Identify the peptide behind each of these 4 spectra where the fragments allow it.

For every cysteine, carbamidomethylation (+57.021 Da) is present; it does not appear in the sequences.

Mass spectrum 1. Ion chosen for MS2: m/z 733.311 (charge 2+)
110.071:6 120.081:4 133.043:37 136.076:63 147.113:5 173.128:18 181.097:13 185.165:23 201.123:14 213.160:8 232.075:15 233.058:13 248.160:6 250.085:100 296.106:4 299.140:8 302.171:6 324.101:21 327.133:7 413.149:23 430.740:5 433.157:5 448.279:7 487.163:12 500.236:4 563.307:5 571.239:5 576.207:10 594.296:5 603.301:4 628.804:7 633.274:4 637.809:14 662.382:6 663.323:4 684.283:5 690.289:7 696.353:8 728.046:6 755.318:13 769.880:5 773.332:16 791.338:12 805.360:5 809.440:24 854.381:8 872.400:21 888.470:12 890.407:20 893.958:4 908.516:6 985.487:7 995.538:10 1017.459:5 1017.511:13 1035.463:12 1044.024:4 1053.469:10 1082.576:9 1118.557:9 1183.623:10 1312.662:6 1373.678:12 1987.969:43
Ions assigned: 250.085 [y2 +CA] | 413.149 [y3 +Y] | 576.207 [y4 +Y] | 201.123 [b2 +SL] | 302.171 [b3 +T] | 633.274 [b6 +SED] | 791.338 [b8 +SA] | 890.407 [b9 +V] | 1053.469 [b10 +Y] | 232.075 [y2-H2O] | 500.236 [b5-H2O] | 773.332 [b8-H2O] | 872.400 [b9-H2O] | 1035.463 [b10-H2O] | 173.128 [a2] | 296.106 [int YC-CO] | 299.140 [int YY-CO] | 324.101 [int YC] | 327.133 [int YY] | 433.157 [int TSED] | 487.163 [int YYC] | 133.043 [Imm-C(cam)] | 136.076 [Imm-Y]
Potential peptides:
  SLTSEDSAVYYCA (0.99)
Cleavages seen: 7 of 12
Order not shown by the fragments: S1-L2, S4-D6, S7-A8, C12-A13

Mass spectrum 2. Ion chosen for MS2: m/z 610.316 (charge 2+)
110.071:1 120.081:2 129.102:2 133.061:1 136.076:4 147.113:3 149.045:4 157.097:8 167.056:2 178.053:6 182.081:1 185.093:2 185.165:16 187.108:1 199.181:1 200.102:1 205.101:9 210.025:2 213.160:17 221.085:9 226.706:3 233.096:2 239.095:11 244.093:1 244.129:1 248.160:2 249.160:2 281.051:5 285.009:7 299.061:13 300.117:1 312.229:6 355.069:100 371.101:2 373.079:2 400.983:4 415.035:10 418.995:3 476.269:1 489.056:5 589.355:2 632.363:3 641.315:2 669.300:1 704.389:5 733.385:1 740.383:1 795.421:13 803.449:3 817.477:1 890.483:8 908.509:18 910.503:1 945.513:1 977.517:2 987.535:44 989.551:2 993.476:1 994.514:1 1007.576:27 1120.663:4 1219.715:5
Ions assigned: 147.113 [y1 +K] | 248.160 [y2 +T] | 476.269 [y4 +EV] | 589.355 [y5 +L] | 803.449 [y7 +DV] | 890.483 [y8 +S] | 987.535 [y9 +P] | 233.096 [b2 +TM] | 129.102 [y1-H2O] | 205.101 [a2]
Potential peptides:
  TMPSDVLEVTK (0.99)
Cleavages seen: 7 of 10
Species: Homo sapiens
Order not shown by the fragments: T1-M2, D5-V6, E8-V9

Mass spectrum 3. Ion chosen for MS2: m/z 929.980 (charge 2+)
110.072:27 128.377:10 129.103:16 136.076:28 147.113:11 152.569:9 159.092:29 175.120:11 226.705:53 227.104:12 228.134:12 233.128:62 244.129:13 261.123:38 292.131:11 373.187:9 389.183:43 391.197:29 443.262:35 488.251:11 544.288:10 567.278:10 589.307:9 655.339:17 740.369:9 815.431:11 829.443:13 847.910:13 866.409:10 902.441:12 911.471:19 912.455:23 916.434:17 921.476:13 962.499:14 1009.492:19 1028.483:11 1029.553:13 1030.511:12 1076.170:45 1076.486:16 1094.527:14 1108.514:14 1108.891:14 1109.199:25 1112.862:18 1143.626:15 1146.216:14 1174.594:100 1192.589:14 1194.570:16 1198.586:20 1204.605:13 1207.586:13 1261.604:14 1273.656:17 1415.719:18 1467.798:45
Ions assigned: 147.113 [y1 +K] | 443.262 [y4 +PAQ] | 655.339 [y6 +PD] | 1030.511 [y9 +IN[+0.9840]F] | 244.129 [b2 +DK] | 391.197 [b3 +F] | 488.251 [b4 +P] | 829.443 [b7 +EVI] | 129.103 [y1-H2O] | 227.104 [b2-NH3] | 373.187 [b3-H2O] | 921.476 [precursor-NH3++]
Potential peptides:
  DKFPEVIIN[+0.9840]FPDPAQK (0.55)
  DKFPEVIINFPDPAQK isolated at M+1 (0.40)
Species: Homo sapiens

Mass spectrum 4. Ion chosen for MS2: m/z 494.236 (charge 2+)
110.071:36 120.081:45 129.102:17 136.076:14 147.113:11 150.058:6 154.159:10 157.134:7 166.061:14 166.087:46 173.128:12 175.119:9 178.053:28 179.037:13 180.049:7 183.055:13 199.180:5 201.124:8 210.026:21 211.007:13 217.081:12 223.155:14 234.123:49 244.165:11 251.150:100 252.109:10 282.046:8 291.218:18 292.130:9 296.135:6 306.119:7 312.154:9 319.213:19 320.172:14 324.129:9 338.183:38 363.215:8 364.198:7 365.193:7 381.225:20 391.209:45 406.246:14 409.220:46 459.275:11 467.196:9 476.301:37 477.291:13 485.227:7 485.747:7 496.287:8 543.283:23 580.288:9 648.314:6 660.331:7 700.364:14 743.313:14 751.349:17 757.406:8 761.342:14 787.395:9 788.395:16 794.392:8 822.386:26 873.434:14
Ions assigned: 166.087 [y1 +F] | 467.196 [b4] | 580.288 [b5 +I] | 751.349 [b8 +GGG] | 822.386 [b9 +A] | 794.392 [a9] | 485.227 [precursor-H2O++] | 110.071 [Imm-H] | 120.081 [Imm-F]
Potential peptides:
  TNNHIGGGAF (0.60)

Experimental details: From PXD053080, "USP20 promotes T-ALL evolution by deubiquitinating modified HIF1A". Species sampled: Homo sapiens. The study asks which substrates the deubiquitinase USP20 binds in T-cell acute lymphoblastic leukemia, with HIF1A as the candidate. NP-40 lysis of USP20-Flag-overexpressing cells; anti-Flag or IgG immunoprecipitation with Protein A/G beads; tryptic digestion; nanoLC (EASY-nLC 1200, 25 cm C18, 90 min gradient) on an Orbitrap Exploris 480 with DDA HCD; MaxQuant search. The proteins had been digested by trypsin. Tandem mass spectra were obtained on Orbitrap Exploris 480. Charge deconvolution was applied to those fragments whose charge was readable.